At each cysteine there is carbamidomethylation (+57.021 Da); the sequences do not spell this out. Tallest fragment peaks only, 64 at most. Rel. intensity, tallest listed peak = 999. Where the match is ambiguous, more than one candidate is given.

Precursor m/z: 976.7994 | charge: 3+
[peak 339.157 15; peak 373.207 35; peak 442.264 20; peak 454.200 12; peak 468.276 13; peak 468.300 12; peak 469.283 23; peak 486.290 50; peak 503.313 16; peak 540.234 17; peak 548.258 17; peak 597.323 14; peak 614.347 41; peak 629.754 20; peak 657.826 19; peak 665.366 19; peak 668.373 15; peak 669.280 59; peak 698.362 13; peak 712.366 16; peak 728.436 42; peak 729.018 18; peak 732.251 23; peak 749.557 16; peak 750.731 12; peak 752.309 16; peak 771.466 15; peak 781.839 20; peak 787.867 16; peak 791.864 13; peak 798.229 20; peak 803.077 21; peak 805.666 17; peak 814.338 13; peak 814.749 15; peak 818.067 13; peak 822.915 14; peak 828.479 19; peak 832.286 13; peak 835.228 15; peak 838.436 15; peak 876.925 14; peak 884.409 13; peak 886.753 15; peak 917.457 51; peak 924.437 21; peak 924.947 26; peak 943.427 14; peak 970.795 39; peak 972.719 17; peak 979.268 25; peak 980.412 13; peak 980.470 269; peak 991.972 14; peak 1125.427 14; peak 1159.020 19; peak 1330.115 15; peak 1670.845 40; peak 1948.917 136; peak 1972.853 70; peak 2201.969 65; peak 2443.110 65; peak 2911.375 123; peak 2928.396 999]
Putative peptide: SALTIQLTQSHFVDEYDPTIEDSYR (high)
Mods: none
Formula: C129H194N32O46
Theoretical neutral mass: 2927.3825 Da
Explained intensity: 70%
From protein: Ras-like protein 2 (RAS2, P01120)
Protein positions: 24-48
Assigned peaks:
  373.207 b4
  454.200 internal TQSH
  468.276 b5-H2O
  486.290 b5
  540.234 y4
  548.258 y9^2+
  597.323 b6-NH3
  614.347 b6
  669.280 y5
  828.479 b8
  917.457 b16^2+
  943.427 y15^2+
  970.795 parent-H2O^3+
  980.470 y8
  1670.845 b15
  1948.917 b17
  1972.853 y16
  2201.969 y18
  2443.110 y20
  2928.396 parent

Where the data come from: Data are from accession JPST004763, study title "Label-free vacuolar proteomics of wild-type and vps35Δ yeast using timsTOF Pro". Sample origin: Saccharomyces cerevisiae. Sample details: strain: BY4741; material: isolated vacuoles; genotype: vps35 deletion; time: stationary phase. Protein cleavage by trypsin. Mass spectrometer: timsTOF Pro.